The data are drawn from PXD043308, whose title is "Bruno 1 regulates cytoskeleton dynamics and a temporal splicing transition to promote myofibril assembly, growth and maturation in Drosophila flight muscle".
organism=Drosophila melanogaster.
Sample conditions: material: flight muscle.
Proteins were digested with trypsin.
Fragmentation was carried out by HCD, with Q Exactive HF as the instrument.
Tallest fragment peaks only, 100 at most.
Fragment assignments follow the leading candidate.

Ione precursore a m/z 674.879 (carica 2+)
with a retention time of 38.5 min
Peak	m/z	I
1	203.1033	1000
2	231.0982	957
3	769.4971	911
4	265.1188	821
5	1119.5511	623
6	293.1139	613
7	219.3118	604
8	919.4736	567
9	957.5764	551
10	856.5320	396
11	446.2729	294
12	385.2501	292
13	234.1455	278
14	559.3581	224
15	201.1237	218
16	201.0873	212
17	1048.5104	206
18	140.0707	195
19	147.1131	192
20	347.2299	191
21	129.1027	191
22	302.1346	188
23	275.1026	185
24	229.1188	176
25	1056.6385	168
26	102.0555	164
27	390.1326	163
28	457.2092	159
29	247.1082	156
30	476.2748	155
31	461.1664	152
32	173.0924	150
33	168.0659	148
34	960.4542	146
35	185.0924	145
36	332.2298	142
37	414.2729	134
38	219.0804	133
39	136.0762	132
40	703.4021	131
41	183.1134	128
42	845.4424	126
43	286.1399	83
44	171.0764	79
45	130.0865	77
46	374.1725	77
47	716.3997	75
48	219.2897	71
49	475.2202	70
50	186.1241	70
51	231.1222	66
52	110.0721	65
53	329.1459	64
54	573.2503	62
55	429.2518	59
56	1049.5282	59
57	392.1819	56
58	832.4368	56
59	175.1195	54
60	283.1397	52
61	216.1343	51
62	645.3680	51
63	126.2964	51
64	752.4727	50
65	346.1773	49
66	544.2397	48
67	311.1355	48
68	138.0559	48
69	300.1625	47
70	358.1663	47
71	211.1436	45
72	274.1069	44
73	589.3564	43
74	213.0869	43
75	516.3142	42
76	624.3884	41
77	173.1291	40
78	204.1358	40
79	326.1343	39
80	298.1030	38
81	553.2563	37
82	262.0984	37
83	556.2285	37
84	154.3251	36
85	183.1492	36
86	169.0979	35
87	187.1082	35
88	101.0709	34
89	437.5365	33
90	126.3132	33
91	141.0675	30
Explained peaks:
y1: 147.1131
y2: 332.2298
y3: 446.2729
y4: 559.3581
y6: 769.4971
y6^2: 385.2501
y7: 856.5320
y8: 957.5764
y9: 1056.6385
b2: 293.1139
b3: 392.1819
y1-H2O: 129.1027
y1-NH3: 130.0865
y6-NH3: 752.4727
b2-H2O: 275.1026
b3-H2O: 374.1725
b4-H2O: 475.2202
a1: 102.0555
a2: 265.1188
TSP internal: 286.1399
immonium Y: 136.0762
What it could be: {"EYVTSPIINK(cam)K": "75%", "something unlisted": "25%"}